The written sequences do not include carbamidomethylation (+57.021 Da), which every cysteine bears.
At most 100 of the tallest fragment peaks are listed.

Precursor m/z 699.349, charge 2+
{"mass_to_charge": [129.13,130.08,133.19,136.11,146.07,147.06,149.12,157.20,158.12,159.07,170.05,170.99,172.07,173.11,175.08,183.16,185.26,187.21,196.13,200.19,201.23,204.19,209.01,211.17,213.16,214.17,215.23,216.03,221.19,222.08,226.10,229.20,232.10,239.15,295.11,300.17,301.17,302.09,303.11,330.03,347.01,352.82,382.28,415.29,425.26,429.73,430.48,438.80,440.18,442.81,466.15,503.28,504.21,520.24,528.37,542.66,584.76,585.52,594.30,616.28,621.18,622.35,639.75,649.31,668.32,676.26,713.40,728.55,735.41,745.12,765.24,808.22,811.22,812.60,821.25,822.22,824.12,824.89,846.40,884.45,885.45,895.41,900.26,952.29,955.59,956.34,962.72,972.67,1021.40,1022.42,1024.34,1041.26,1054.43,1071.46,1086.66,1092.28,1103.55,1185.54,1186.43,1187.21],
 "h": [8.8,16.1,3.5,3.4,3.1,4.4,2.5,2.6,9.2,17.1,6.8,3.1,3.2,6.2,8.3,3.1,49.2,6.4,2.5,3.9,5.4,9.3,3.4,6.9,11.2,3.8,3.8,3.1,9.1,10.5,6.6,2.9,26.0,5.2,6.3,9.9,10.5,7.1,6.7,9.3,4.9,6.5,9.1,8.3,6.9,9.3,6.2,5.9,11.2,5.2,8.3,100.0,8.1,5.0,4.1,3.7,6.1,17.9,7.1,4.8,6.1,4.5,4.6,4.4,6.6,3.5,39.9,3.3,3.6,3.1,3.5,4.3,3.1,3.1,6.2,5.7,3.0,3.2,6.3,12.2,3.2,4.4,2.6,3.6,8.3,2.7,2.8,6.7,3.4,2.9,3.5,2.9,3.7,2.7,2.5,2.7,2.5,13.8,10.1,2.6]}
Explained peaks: 129.13 y1-H2O; 130.08 y1-NH3; 147.06 y1; 185.26 a2; 187.21 y2-NH3; 204.19 y2; 213.16 b2; 300.17 a3; 301.17 y3-H2O; 415.29 a4; 425.26 b4-H2O; 503.28 y5; 504.21 y5+i; 616.28 y6; 668.32 b7-NH3; 713.40 y7; 884.45 y9; 885.45 y9+i; 895.41 b9; 955.59 y10; 1185.54 y12; 1186.43 y12+i
Putative peptide: IVDDAGNPLPSDGK (99%)
Modifications: none | Formula: C59H96N16O23 | Theoretical neutral mass: 1396.6834 Da | Bonds covered: 8 of 13 | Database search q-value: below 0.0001 | Precursor neutral mass: 1396.683 Da | Order not fixed by the main ion series: I1-V2, G6-N7, P10-D12

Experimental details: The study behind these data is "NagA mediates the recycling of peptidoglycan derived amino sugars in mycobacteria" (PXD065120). Sample: Mycolicibacterium smegmatis. Conditions of this sample: material: whole cells; medium: Middlebrook 7H9; time: mid-exponential phase (OD600 0.8); genotype: nagA deletion mutant. Proteolytic enzyme: trypsin. These spectra were measured on Orbitrap Fusion. Expect fragment mass errors of up to 0.5 m/z.